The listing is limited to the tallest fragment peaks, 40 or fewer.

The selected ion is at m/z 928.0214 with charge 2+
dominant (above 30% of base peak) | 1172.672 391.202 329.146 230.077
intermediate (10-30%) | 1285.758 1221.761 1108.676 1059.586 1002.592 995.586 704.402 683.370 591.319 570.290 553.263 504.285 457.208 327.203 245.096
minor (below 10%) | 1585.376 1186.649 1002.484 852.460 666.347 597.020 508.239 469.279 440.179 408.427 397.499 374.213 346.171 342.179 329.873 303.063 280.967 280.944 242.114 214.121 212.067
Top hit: DNVQLLINQLLSLPM(ox)K
Estimated confidence: 0.99
Modified residues: oxidation on M15
Molecular formula: C82H143N21O25S
Cleavages seen: 10 of 15
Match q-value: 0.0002
From protein: Regulator of ribosome biosynthesis (RRS1, Q08746)
Protein positions: 56-71
Order not shown by the fragments: D1-N2, N8-L10, P14-K16
What each peak is:
b2-H2O 212.067
int(NV) 214.121
b2 230.077
int(PM(ox)) 245.096
y3-CH4SO 327.203
b3 329.146
int(NVQ) 342.179
y3 391.202
b4-NH3 440.179
b4 457.208
int(LINQ) 469.279
y4 504.285
b5-NH3 553.263
b5 570.290
y5 591.319
b6-NH3 666.347
b6 683.370
y6 704.402
y9-CH4SO 995.586
y9 1059.586
y10-CH4SO 1108.676
y10 1172.672
y11-CH4SO 1221.761
y11 1285.758

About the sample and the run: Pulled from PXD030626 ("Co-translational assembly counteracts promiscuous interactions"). The sample material stems from Saccharomyces cerevisiae. Sample details: material: affinity pull-down eluate. Digestion enzyme: trypsin. Measurements were performed with Orbitrap Fusion Lumos as the instrument. Fragment peaks have been charge-reduced to 1+ wherever their charge could be determined.